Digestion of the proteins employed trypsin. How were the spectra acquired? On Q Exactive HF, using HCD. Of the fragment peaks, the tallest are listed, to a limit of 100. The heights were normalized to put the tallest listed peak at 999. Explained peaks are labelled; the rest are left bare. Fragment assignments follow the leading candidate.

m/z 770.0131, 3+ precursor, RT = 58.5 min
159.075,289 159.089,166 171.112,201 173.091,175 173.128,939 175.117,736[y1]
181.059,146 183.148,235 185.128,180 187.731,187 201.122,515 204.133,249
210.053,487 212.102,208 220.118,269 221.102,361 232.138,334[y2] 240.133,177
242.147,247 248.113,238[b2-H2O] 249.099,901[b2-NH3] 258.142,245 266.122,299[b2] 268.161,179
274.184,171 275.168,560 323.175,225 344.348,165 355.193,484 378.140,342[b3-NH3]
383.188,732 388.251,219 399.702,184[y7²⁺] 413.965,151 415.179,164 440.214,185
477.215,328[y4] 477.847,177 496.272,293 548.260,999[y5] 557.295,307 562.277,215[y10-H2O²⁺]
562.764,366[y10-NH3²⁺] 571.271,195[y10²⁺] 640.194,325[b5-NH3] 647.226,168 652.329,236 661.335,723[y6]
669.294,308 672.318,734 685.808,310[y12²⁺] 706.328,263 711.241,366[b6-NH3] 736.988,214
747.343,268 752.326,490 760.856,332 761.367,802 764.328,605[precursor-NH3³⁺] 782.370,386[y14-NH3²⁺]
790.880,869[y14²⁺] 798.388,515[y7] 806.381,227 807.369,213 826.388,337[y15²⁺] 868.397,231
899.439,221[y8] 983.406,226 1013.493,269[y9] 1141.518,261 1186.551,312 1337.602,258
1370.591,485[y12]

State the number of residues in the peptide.
A total of 20 residues.

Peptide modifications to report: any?
The answer is yes: oxidation on M4.

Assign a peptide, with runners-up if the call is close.
QHEM(ox)DAPINDQNTHLANMGR
Estimated probability: 0.99

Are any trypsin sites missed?
No, none.

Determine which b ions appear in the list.
b2.

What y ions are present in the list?
y1, y2, y4, y5, y6, y7, y8, y9, y10, y12, y14 and y15.